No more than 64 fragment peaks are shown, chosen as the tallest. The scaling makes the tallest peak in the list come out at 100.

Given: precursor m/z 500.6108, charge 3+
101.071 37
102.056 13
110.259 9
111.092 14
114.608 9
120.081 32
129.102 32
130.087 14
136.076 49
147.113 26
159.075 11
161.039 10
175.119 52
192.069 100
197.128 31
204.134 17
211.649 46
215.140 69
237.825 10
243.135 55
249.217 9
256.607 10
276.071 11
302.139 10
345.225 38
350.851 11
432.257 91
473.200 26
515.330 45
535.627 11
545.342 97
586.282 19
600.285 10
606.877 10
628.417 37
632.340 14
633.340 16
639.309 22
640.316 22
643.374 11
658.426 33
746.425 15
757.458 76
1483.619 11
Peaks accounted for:
175.119	y1
345.225	y3
432.257	y4
545.342	y5
658.426	y6
473.200	b4
586.282	b5
101.071	immonium Q
Putative peptide: NKDDLQQIISAVR (secure, 99%)
Explained intensity: 30%; Cleavages seen: 7 of 12; Source protein: Nucleotide-binding protein BSU11020 (yitK, O06746); Species: Bacillus subtilis; Neutral mass: 1498.811 Da

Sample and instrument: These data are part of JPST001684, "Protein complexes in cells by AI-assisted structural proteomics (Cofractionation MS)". Sample source (organism): Bacillus subtilis subsp. subtilis str. 168. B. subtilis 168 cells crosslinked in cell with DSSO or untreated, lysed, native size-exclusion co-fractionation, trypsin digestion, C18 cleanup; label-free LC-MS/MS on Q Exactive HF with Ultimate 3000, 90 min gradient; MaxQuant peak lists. The sample: strain: 168. The proteins had been digested by trypsin.